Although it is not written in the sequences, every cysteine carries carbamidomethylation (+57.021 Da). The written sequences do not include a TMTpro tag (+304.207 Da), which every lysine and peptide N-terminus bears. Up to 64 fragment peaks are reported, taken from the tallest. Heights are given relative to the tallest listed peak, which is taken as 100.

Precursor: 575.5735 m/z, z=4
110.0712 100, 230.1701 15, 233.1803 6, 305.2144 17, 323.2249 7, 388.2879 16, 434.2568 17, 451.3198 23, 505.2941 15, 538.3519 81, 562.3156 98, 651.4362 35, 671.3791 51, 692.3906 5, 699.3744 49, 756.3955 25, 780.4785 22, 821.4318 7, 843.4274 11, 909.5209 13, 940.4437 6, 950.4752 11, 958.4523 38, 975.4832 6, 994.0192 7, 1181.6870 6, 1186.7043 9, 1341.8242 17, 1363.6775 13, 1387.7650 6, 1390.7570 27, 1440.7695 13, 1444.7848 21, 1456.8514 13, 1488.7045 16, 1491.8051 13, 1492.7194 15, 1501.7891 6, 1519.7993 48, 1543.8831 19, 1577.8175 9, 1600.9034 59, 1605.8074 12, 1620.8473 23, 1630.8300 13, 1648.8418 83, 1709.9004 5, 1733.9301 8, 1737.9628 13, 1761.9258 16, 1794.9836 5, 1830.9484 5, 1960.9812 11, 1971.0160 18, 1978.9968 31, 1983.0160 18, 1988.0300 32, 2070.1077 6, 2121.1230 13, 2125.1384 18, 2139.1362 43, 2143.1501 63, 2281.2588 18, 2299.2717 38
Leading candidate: EAGHGSDKEEISK [0.99]
PTMs: only the fixed ones; Elemental formula: C80[13C]21H166N20[15N]6O33; Monoisotopic mass: 2298.2637 Da; Precursor error: +0.5 ppm; Intensity explained: 68%; Bond coverage: 12 of 12; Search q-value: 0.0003; Protein: Plasma membrane calcium-transporting ATPase 4 (Atp2b4, Q64542); Location: 1059-1071; Observed mass: 2298.265 Da
Marked peaks: 451.3198 y(1), 538.3519 y(2), 651.4362 y(3), 780.4785 y(4), 909.5209 y(5), 1341.8242 y(6), 1456.8514 y(7), 1543.8831 y(8), 1600.9034 y(9), 1737.9628 y(10), 1794.9836 y(11), 434.2568 b(1), 505.2941 b(2), 562.3156 b(3), 699.3744 b(4), 756.3955 b(5), 843.4274 b(6), 958.4523 b(7), 1390.7570 b(8), 1519.7993 b(9), 1648.8418 b(10), 1761.9258 b(11), 940.4437 b(7)-H2O, 1501.7891 b(9)-H2O, 1630.8300 b(10)-H2O, 1830.9484 b(12)-H2O, 671.3791 a(4), 1491.8051 a(9), 1620.8473 a(10), 1733.9301 a(11), 2299.2717 parent, 692.3906 int(GSDK), 110.0712 immonium H, 305.2144 intact tag

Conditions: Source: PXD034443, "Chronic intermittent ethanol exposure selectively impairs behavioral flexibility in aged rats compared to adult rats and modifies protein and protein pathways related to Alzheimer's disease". Material from Rattus norvegicus was analysed. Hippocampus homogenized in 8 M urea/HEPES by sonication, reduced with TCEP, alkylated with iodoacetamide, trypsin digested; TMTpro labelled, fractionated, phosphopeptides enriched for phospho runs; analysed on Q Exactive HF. Recorded for this sample: material: hippocampus; time: young adult (8 weeks old at start); tmt mix: ethanol gavage and water gavage rats; fraction: 18. The enzyme used for digestion was trypsin. The instrument in this experiment was Q Exactive HF.